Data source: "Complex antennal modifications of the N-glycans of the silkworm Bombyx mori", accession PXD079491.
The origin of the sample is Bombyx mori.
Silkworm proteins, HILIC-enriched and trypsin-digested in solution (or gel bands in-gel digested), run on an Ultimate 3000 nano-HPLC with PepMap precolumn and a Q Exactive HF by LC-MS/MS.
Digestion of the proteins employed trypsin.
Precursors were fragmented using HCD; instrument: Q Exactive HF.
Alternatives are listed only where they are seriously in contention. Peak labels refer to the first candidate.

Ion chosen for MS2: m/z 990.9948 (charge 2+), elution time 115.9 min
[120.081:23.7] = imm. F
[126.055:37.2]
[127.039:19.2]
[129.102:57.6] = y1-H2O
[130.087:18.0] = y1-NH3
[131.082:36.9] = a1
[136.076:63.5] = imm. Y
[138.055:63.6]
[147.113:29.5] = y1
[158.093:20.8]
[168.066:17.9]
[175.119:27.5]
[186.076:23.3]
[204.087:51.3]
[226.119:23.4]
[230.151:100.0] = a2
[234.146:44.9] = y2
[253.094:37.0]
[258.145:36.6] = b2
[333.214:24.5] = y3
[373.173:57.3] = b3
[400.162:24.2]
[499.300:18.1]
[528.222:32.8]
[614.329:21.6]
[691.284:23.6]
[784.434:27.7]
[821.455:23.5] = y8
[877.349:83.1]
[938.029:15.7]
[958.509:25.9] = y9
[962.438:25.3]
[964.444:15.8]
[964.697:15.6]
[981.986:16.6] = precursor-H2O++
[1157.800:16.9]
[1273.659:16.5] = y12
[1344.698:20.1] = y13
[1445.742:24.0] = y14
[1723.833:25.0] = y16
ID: (cam)-TVDYTADSLHGFNAVVSK (70%)
Observed mass: 1979.975 Da